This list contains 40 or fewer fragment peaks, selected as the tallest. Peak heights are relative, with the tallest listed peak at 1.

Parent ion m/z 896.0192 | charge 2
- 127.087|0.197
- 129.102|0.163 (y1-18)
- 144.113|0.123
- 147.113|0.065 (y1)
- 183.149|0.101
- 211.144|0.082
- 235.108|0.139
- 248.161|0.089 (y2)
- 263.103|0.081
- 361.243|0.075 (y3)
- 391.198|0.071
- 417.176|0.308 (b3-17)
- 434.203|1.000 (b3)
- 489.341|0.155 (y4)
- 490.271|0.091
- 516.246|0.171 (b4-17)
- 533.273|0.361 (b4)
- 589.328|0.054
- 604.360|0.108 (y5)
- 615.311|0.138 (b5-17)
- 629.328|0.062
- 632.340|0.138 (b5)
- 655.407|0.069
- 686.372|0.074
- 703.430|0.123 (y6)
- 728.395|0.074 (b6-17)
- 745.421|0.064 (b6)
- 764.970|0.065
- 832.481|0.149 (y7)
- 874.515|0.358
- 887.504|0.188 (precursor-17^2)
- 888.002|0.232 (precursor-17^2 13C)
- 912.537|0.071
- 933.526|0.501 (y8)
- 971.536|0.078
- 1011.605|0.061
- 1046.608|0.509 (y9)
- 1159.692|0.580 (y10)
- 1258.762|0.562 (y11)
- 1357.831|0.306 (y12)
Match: (carb)-DFKVVLLTEVDKLTK
Confidence in the match: 0.70
Close rivals: DFK(carb)VVLLTEVDKLTK, 0.25
The peaks do not settle the modification site.
Taxon: Homo sapiens
Neutral mass: 1790.024 Da

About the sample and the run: The sample under study is from Homo sapiens. The sample: strain: LoVo. For digestion, trypsin was used. Ion dissociation was performed by HCD.